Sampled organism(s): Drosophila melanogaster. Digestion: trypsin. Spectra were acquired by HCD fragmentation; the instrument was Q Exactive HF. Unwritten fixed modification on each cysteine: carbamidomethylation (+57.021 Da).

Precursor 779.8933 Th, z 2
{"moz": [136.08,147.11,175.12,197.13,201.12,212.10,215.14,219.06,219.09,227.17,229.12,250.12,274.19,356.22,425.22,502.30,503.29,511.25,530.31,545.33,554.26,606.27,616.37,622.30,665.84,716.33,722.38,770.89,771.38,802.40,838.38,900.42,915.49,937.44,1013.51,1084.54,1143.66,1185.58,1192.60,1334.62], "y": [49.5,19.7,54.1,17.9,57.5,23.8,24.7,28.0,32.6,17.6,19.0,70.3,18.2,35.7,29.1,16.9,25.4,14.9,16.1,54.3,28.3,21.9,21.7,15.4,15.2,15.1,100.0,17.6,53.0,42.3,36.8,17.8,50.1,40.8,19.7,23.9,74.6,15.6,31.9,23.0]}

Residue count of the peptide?
It contains 13 residues.

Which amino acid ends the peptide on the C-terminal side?
R = arginine.

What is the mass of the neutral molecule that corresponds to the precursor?
Using (m/z − 1.00728) × 2, the mass is 1557.772 Da.

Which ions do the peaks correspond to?
175.12 (y1+ +R), 530.31 (y4+ +QRA), 665.84 (y11++), 722.38 (y12++ +I), 229.12 (b2+ +DI), 771.38 (b7+), 900.42 (b8+ +E), 1013.51 (y8-NH3+), 1084.54 (y9-NH3+), 1185.58 (y10-NH3+), 511.25 (b5-H2O+), 201.12 (a2+), 770.89 (parent-H2O++)

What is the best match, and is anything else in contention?
#1 DIQTALEEEQRAR - confident

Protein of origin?
Myosin heavy chain, muscle (Mhc, P05661), residues 1651 to 1663; the same sequence is also encoded elsewhere (other genes: 1).

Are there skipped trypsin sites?
1 left uncut: after R11.